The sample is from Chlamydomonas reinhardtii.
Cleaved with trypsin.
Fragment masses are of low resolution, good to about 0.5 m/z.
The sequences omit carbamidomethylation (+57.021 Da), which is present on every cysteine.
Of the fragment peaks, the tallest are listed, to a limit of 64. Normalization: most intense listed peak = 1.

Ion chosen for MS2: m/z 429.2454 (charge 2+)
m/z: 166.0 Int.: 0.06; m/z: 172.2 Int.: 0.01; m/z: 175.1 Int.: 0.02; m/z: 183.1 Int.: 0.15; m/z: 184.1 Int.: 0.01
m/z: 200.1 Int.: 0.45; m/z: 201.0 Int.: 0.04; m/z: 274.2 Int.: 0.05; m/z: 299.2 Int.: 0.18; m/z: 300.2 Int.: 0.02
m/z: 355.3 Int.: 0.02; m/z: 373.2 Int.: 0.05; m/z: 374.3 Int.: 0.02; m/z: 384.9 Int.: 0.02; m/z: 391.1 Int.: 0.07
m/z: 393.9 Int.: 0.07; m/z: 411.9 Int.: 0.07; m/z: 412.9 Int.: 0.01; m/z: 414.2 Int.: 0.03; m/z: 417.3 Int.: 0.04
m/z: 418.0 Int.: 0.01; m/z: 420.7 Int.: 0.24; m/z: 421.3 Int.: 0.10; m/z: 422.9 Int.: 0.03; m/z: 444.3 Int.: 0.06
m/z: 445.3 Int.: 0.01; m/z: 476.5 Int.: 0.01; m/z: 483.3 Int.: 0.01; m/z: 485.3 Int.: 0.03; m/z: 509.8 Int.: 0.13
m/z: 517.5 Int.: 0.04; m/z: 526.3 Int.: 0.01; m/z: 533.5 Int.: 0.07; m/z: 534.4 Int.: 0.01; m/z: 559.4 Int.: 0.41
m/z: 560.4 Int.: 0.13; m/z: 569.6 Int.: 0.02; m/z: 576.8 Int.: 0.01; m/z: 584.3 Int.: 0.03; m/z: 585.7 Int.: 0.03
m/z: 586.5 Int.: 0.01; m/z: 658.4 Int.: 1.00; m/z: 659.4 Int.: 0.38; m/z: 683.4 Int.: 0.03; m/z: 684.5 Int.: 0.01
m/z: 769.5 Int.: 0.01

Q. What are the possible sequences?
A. AQVDAVVR, 99%

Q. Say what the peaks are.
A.
y6	658.4
b2	200.1
y5	559.4
y6 M+1	659.4
b3	299.2
b2-NH3	183.1
y5 M+1	560.4
y7^2	393.9
y4	444.3
y3	373.2
y2	274.2
b4	414.2
b6	584.3
b5	485.3
b7	683.4
y3-H2O	355.3
y1	175.1
b7 M+1	684.5
y4 M+1	445.3

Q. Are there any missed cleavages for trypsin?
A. Missed sites: 0.

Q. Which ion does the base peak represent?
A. m/z 658.4 corresponds to y6, i.e. the last 6 residues (VDAVVR), charge 1+.